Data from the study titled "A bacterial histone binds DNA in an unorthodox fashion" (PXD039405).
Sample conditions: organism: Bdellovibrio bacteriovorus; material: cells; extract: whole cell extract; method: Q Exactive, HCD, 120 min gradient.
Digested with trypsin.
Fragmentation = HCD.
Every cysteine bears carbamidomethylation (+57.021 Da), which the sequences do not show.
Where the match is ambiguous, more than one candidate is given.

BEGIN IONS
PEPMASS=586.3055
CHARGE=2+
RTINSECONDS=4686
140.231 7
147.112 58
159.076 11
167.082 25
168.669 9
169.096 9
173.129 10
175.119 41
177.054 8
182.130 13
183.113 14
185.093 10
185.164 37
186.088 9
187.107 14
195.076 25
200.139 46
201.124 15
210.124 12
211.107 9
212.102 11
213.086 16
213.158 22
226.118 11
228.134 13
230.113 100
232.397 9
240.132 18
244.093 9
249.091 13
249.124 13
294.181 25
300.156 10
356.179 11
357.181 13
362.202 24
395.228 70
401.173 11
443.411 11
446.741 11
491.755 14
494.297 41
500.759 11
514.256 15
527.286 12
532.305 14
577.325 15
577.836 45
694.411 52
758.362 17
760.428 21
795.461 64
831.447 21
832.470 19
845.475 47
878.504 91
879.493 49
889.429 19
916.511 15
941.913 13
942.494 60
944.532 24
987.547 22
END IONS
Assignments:
- y1 +K, 147.112
- y2 +F, 294.181
- y3 +T, 395.228
- y4 +V, 494.297
- y6 +SI, 694.411
- y7 +T, 795.461
- y8 +M[Oxidation], 942.494
- b2 +TQ, 230.113
- b2-H2O, 212.102
- b2-NH3, 213.086
Plausible peptides:
  TQM[Oxidation]TSIVTFK, 0.99
Chemical formula: C51H86N12O17S
Precursor mass error: +0.8 ppm
Intensity explained: 33%
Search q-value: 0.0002
Observed mass: 1170.596 Da